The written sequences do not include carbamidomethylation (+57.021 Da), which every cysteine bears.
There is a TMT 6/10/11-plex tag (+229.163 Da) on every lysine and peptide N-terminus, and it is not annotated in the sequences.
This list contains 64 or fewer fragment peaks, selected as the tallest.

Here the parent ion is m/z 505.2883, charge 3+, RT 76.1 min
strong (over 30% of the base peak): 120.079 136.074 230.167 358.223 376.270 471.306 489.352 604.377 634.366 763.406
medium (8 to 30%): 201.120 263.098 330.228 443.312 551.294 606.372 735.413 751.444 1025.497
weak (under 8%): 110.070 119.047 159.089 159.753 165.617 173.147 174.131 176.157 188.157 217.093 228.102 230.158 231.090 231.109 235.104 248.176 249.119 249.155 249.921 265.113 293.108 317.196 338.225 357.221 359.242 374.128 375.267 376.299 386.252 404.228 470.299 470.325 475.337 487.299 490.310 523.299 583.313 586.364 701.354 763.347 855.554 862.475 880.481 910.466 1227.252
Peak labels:
376.27 → y1
489.35 → y2
604.38 → y3
751.44 → y4
880.48 → y5
358.22 → b1
471.31 → b2
634.37 → b3
763.41 → b4
910.47 → b5
1025.50 → b6
359.24 → y1-17
586.36 → y3-18
862.48 → y5-18
330.23 → a1
443.31 → a2
606.37 → a3
735.41 → a4
235.10 → int. FD-28
263.10 → int. FD
265.11 → int. YE-28
293.11 → int. YE
120.08 → Imm-F
136.07 → Imm-Y
230.17 → whole tag
Best hit: QLYEFDIK [0.99]
PTMs: only the fixed ones; Chemical formula: C66[13C]8H114N12[15N]2O19; Precursor mass error: -10.8 ppm; Matched intensity: 88%; Bonds covered: 7 of 7; Organism: Mus musculus; Neutral mass: 1512.843 Da; Order taken from the database: none

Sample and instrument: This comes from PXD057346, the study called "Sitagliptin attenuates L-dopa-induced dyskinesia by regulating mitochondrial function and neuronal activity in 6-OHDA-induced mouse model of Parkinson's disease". Organism of origin: Mus musculus. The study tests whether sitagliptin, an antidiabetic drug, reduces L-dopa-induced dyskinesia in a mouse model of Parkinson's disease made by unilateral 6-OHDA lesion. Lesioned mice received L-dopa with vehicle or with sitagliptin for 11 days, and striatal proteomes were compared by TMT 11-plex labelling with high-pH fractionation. The sample: run type: fraction series; material: striatum; mixed conditions: vehicle + L-dopa and sitagliptin + L-dopa; fraction: fraction 01. Digestion enzyme: trypsin. Instrument = Orbitrap Exploris 240; fragmentation = HCD.